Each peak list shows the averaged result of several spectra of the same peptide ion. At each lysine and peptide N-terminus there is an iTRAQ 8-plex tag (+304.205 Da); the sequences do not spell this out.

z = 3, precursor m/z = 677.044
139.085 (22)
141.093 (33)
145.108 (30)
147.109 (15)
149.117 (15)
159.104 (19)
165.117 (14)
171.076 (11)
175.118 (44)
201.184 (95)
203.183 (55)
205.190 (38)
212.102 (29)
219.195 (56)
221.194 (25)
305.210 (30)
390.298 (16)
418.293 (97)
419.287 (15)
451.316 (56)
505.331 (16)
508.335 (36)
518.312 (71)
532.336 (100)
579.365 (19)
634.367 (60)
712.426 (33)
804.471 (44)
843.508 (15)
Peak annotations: whole tag at 305.210 | a(1) at 390.298 | b(1) at 418.293 | y(1) at 451.316 | b(2) at 505.331 | y(2) at 508.335 | y(3) at 579.365 | b(3) at 634.367 | b(5) at 804.471
Candidate: LSELGFNPNSSAGK 99%
Modifications: only the fixed ones; Monoisotopic mass: 2028.1101 Da; Species: Arabidopsis thaliana; Order taken from the database: L4-G5, F6-S11

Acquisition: The sample comes from Arabidopsis thaliana. Method used for fragmentation: HCD.